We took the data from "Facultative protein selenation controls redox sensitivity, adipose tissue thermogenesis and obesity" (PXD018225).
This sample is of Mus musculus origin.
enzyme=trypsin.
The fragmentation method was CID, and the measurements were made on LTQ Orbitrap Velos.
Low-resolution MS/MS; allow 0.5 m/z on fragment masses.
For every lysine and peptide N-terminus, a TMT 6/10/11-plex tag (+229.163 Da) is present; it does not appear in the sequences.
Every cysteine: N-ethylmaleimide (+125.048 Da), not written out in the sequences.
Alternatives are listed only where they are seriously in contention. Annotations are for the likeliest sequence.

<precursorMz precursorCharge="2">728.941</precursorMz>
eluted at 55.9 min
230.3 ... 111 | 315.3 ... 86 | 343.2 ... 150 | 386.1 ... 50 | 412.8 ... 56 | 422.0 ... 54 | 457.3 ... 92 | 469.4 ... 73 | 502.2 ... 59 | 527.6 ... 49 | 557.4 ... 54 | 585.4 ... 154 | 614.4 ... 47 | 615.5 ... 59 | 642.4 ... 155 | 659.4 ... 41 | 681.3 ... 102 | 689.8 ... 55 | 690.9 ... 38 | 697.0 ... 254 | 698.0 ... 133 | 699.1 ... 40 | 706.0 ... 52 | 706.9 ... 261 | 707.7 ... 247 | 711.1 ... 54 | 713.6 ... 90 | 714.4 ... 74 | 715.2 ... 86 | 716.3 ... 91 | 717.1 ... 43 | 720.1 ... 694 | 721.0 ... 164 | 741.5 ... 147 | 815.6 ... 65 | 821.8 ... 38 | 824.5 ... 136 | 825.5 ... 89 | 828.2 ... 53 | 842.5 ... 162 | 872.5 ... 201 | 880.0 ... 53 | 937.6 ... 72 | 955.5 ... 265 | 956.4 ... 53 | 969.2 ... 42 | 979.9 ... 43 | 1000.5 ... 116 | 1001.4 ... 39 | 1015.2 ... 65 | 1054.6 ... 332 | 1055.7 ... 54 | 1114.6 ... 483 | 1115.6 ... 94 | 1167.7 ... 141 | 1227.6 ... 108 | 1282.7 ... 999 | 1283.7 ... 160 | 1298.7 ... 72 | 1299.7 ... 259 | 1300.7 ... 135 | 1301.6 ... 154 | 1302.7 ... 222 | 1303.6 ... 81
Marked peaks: 502.2 (y4), 615.5 (y5), 716.3 (y6), 815.6 (y7), 872.5 (y8), 1000.5 (y9), 1114.6 (y10), 343.2 (b1), 457.3 (b2), 585.4 (b3), 642.4 (b4), 741.5 (b5), 842.5 (b6), 955.5 (b7), 1054.6 (b8), 1167.7 (b9), 1282.7 (b10), 386.1 (y3-NH3), 824.5 (b6-H2O), 937.6 (b7-H2O), 315.3 (a1), 557.4 (a3), 614.4 (a4), 720.1 (precursor-H2O++), 956.4 (b7 13C), 1001.4 (y9 13C), 1055.7 (b8 13C), 1115.6 (y10 13C), 1283.7 (b10 13C)
Sequence: LNQGVTLVLDR
How sure: 99%
Alternative assignments: -
Modifications: only the fixed ones; Monoisotopic mass: 1455.8612 Da; Matched intensity: 60%; Bond coverage: 10 of 10; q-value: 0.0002; Source protein: Thymidylate kinase (Dtymk, P97930); Observed mass: 1455.867 Da; Stretches of unproven order: none